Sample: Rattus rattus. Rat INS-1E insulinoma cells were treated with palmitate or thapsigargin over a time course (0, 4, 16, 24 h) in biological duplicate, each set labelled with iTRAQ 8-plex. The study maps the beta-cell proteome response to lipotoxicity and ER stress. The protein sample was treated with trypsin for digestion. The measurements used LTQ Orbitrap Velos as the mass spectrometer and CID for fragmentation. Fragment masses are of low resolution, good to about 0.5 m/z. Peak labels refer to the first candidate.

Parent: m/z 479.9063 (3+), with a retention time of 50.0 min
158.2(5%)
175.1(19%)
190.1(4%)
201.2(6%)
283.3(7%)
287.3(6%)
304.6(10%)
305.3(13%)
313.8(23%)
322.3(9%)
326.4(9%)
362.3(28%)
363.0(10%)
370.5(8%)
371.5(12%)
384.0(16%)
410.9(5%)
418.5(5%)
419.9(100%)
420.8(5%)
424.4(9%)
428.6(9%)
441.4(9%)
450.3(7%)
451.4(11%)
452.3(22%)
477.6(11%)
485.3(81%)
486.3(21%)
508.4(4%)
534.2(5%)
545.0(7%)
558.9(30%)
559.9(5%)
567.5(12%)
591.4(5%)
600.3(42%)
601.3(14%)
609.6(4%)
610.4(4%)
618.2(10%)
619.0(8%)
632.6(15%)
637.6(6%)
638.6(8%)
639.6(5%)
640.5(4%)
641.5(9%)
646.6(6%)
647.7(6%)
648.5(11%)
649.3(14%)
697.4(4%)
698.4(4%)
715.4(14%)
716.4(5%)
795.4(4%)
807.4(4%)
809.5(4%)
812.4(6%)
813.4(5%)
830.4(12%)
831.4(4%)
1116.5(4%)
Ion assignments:
y1: 175.1
y2: 322.3
y3: 485.3
y4: 600.3
y5: 715.4
y6: 830.4
b1: 452.3
b3(2+): 362.3
b4(2+): 419.9
b5(2+): 477.6
b6: 1116.5
b6(2+): 558.9
b7(2+): 632.6
y1-NH3: 158.2
y5-H2O: 697.4
y6-H2O: 812.4
b2-NH3: 591.4
b4-H2O(2+): 410.9
a1: 424.4
y3 iso1: 486.3
y4 iso1: 601.3
y5 iso1: 716.4
y6 iso1: 831.4
Plausible peptides:
1. [iTRAQ8plex]-FRDDDYFR 99%
Elemental formula: C58[13C]7H92N17[15N]O19
Matched intensity: 59%
Observed mass: 1436.697 Da